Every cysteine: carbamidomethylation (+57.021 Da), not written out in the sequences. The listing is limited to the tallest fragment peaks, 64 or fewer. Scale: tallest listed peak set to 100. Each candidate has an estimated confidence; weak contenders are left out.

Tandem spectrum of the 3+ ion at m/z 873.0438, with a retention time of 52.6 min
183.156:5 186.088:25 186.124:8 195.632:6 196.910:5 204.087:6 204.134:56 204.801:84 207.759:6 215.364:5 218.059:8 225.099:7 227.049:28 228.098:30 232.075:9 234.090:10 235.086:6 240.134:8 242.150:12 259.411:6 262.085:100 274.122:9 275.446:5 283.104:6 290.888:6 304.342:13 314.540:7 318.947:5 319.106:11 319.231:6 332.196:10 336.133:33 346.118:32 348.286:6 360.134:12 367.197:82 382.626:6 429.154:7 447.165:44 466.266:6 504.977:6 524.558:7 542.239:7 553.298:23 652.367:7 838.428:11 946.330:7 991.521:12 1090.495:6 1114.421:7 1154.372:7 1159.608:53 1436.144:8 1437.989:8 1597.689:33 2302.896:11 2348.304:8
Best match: TCGQICAQTPYSHCDGEVSVYGK 90%
Modified residues: only the fixed ones | Calculated monoisotopic mass: 2616.1043 Da | Error: +2.0 ppm | Intensity explained: 54% | Backbone bonds with an ion: 10 of 22 | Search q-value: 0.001 | Measured neutral mass: 2616.110 Da | Stretches of unproven order: T1-C2, I5-T9, P10-D15, G16-E17, G22-K23
Identified fragments:
183.156 5 n/a
186.088 25 int GQ
186.124 8 y2-H2O
195.632 6 n/a
196.910 5 n/a
204.087 6 n/a
204.134 56 y2
204.801 84 n/a
207.759 6 n/a
215.364 5 n/a
218.059 8 int CG
225.099 7 int SH
227.049 28 n/a
228.098 30 n/a
232.075 9 int CA
234.090 10 a2
235.086 6 n/a
240.134 8 n/a
242.150 12 int QI
259.411 6 n/a
262.085 100 b2
274.122 9 int IC
275.446 5 n/a
283.104 6 n/a
290.888 6 n/a
304.342 13 n/a
314.540 7 n/a
318.947 5 n/a
319.106 11 b3
319.231 6 n/a
332.196 10 n/a
336.133 33 n/a
346.118 32 int CGQ
348.286 6 n/a
360.134 12 int CAQ
367.197 82 y3
382.626 6 n/a
429.154 7 b4-H2O
447.165 44 b4
466.266 6 y4
504.977 6 n/a
524.558 7 n/a
542.239 7 b5-H2O
553.298 23 y5
652.367 7 y6
838.428 11 y8
946.330 7 n/a
991.521 12 n/a
1090.495 6 n/a
1114.421 7 n/a
1154.372 7 n/a
1159.608 53 n/a
1436.144 8 n/a
1437.989 8 n/a
1597.689 33 y14
2302.896 11 n/a
2348.304 8 n/a

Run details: Proteins were proteolysed with trypsin. Source instrument: Q Exactive.